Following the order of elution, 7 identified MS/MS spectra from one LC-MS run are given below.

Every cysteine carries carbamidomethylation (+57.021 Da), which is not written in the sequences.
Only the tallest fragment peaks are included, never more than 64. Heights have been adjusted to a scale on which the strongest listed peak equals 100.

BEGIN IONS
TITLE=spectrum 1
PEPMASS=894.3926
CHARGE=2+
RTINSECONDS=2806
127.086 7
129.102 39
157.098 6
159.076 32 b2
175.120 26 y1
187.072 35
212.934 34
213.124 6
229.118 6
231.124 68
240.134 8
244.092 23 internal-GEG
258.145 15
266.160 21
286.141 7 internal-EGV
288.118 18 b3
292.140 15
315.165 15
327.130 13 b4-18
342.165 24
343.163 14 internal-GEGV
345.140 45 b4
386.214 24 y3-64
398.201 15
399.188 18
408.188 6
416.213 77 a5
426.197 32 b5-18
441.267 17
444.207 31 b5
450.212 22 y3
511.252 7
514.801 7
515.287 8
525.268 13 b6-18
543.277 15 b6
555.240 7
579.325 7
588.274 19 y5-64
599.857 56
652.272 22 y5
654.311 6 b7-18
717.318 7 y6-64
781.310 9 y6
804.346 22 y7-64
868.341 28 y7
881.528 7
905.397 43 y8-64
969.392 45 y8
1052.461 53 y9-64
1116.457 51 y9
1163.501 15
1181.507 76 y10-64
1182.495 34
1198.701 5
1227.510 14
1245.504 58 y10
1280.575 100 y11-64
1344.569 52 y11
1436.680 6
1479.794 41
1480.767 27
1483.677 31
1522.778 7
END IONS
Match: TGEGVVEFTSESDM[+15.9949]QR
Reliability: very strong, 99%
Calculated monoisotopic mass: 1786.7680 Da; Bond coverage: 12 of 15; Precursor neutral mass: 1786.771 Da

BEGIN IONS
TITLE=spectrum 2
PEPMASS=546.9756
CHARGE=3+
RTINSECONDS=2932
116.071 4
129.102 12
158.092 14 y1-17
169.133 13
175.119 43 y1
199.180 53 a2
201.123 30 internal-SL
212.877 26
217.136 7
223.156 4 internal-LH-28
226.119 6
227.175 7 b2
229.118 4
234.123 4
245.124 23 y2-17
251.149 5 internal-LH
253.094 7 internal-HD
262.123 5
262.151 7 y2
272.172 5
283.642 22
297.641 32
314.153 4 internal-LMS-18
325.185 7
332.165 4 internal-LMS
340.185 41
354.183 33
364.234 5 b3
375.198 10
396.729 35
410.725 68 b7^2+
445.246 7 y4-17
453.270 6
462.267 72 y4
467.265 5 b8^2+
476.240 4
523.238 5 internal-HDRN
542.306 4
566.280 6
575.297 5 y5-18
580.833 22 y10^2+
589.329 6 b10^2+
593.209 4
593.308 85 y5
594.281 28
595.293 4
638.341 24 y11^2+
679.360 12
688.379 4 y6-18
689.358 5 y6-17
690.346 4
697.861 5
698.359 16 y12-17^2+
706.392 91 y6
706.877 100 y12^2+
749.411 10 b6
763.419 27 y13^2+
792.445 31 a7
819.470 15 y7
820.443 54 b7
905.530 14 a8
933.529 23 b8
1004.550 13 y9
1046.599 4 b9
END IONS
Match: ILHDRNAILMSLSR
Reliability: very strong, 99%
Calculated monoisotopic mass: 1637.9035 Da; Bond coverage: 12 of 13; Precursor neutral mass: 1637.905 Da

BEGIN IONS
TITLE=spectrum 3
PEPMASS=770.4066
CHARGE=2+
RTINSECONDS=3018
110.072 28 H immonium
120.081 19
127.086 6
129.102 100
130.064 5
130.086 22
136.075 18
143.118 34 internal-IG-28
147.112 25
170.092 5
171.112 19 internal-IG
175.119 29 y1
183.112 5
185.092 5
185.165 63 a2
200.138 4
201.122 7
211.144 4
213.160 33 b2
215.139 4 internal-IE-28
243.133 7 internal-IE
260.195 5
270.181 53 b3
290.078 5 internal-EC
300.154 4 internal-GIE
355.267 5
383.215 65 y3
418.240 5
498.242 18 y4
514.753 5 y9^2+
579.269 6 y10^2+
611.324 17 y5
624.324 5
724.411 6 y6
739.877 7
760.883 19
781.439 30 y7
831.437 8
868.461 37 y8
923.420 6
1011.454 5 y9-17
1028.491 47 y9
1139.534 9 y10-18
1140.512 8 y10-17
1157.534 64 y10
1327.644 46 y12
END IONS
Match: VIGIECSGIIDHAR
Reliability: strong, 90%
Calculated monoisotopic mass: 1538.7875 Da; Bond coverage: 11 of 13; Precursor neutral mass: 1538.799 Da

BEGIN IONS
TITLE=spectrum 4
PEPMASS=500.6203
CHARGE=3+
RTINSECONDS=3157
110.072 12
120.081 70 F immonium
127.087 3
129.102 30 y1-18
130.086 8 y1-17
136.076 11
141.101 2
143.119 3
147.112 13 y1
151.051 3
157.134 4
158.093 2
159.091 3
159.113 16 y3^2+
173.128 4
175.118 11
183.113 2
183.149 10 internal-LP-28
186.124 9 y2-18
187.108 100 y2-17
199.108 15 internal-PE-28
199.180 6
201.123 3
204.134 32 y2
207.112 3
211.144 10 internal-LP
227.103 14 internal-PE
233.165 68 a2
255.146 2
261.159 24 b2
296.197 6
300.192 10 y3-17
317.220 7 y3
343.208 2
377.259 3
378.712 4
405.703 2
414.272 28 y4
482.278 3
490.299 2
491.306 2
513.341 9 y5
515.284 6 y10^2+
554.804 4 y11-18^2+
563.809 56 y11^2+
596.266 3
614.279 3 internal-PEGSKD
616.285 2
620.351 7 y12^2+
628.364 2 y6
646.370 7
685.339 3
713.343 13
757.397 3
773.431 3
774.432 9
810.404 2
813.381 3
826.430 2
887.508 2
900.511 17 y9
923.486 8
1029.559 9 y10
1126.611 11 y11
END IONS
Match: IFLPEGSKDVPIGK
Reliability: very strong, 99%
Calculated monoisotopic mass: 1498.8395 Da; Bond coverage: 10 of 13; Precursor neutral mass: 1498.839 Da

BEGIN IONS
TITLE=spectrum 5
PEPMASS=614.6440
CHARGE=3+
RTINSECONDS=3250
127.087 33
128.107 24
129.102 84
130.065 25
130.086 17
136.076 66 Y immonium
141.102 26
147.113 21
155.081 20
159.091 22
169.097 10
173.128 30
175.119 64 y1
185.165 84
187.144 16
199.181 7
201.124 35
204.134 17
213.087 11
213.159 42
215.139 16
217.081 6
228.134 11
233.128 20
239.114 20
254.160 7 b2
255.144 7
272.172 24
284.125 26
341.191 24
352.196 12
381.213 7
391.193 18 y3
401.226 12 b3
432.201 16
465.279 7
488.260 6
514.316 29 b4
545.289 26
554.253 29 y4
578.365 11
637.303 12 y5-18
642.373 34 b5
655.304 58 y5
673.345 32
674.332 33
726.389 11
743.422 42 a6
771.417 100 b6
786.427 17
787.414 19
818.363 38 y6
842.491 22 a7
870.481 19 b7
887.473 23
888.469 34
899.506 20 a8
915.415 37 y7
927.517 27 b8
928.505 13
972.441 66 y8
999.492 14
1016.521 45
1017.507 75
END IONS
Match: RPFLQEVGPYTYSER
Reliability: very strong, 99%
Calculated monoisotopic mass: 1840.9108 Da; Bond coverage: 12 of 14; Precursor neutral mass: 1840.910 Da

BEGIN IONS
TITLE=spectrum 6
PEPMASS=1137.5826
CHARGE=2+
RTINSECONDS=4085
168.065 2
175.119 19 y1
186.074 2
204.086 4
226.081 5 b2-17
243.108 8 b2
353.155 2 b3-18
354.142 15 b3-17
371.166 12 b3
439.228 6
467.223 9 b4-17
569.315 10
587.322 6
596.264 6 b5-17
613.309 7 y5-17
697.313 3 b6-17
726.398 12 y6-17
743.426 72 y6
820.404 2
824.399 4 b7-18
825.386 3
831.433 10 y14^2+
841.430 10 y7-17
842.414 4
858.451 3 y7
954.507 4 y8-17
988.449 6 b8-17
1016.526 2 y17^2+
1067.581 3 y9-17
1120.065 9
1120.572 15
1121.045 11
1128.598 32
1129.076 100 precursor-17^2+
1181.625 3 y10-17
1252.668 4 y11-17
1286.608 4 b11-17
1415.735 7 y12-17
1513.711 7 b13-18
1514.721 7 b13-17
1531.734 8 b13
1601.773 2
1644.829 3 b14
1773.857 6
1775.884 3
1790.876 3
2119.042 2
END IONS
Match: QNQIETQYANLLDLGNQRR
Reliability: strong, 90%
Calculated monoisotopic mass: 2273.1513 Da; Bond coverage: 7 of 18; Precursor neutral mass: 2273.151 Da

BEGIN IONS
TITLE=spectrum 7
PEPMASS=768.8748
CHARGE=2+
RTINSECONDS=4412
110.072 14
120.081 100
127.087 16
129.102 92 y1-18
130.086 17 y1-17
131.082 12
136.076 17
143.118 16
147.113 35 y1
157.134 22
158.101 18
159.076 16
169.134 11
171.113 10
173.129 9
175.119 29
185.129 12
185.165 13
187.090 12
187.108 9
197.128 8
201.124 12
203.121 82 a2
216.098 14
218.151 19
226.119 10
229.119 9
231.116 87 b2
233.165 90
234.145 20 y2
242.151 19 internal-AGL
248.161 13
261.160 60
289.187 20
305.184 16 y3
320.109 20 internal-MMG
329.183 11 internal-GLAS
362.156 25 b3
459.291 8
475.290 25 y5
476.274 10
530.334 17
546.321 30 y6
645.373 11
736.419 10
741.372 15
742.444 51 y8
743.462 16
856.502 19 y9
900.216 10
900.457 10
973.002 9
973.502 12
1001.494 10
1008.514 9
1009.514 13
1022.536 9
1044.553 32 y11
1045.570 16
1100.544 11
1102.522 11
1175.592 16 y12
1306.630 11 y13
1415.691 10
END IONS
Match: MVMMGMNPVAGLASK
Reliability: very strong, 99%
Calculated monoisotopic mass: 1535.7332 Da; Bond coverage: 10 of 14; Precursor neutral mass: 1535.735 Da

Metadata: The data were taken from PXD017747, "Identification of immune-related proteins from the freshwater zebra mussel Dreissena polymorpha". Sample source (organism): Dreissena polymorpha. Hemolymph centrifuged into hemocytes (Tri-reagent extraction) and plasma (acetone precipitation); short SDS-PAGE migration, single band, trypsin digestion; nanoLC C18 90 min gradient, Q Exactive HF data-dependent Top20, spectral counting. The digest was prepared with trypsin. Spectra from Q Exactive HF.